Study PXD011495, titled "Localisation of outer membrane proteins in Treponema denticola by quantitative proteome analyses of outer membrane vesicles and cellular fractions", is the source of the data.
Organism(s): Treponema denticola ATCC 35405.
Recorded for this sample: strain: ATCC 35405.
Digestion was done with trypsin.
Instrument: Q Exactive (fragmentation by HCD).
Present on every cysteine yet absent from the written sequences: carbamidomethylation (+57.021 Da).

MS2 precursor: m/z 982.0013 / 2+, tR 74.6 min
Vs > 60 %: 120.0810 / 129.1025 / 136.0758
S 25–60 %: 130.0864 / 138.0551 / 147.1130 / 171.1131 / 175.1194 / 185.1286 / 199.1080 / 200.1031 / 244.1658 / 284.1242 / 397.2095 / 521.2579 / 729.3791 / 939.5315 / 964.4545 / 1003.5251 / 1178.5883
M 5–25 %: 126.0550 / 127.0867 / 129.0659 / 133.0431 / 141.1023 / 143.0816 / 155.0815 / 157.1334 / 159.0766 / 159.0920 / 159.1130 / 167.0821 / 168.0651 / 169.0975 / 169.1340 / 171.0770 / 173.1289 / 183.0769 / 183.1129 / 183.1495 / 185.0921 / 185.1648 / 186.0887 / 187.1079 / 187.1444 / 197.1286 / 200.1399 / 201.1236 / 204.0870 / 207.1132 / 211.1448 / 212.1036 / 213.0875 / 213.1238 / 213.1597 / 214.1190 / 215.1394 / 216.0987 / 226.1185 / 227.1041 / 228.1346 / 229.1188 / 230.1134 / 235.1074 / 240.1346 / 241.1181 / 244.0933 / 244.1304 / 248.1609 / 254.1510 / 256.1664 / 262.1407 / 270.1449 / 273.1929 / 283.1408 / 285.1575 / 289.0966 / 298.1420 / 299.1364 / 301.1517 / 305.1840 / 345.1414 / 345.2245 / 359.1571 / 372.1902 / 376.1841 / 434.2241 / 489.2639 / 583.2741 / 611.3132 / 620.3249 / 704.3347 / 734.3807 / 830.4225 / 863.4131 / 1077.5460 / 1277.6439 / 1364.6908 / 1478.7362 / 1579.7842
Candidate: IAAQTGGSVTLTENVSEGTK (0.99)
Elemental formula: C81H139N23O33 | Error: -1.3 ppm | Cleavages seen: 15 of 19 | Protein: Ornithine carbamoyltransferase, catabolic (arcB, Q73P70) | Residues: 212-231 | Taxon: Treponema denticola | Observed mass: 1961.988 Da | Order not fixed by the main ion series: I1-A2, S8-V9, E13-N14
Peak labels:
* 147.1130 = y1
* 248.1609 = y2
* 305.1840 = y3
* 434.2241 = y4
* 521.2579 = y5
* 620.3249 = y6
* 863.4131 = y8
* 964.4545 = y9
* 1077.5460 = y10
* 1178.5883 = y11
* 1364.6908 = y13
* 1478.7362 = y15
* 1579.7842 = y16
* 185.1286 = b2
* 256.1664 = b3
* 129.1025 = y1-H2O
* 130.0864 = y1-NH3
* 157.1334 = a2
* 216.0987 = internal-TGG
* 226.1185 = internal-GSV-H2O
* 244.1304 = internal-GSV
* 283.1408 = internal-AQT-H2O
* 301.1517 = internal-AQT
* 345.1414 = internal-TEN
* 372.1902 = internal-AAQT